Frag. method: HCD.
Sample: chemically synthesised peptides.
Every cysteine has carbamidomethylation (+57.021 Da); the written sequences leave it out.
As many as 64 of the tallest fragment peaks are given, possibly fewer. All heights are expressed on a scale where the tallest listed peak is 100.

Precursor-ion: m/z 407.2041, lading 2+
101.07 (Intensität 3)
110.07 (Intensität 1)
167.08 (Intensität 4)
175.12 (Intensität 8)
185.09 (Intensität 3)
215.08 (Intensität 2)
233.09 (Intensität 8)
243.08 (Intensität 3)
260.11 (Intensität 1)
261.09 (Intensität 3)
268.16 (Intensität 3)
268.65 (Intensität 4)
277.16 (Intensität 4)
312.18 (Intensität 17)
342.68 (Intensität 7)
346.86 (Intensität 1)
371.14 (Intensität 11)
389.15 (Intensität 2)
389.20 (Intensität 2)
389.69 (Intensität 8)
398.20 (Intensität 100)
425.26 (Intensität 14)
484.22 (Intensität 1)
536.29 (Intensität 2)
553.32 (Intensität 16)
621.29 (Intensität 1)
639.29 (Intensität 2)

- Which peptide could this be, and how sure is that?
  EMQLHR (confidence 98%)

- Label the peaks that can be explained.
  175.12 y(1); 312.18 y(2); 425.26 y(3); 553.32 y(4); 277.16 y(4)^2; 342.68 y(5)^2; 261.09 b(2); 389.15 b(3); 639.29 b(5); 536.29 y(4)-NH3; 268.65 y(4)-NH3^2; 243.08 b(2)-H2O; 371.14 b(3)-H2O; 484.22 b(4)-H2O; 621.29 b(5)-H2O; 233.09 a(2); 398.20 prec-H2O^2; 260.11 internal-MQ; 101.07 immonium Q; 110.07 immonium H

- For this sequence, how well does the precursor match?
  The theoretical value, m/z 407.2054, yields a relative error of -3.3 ppm.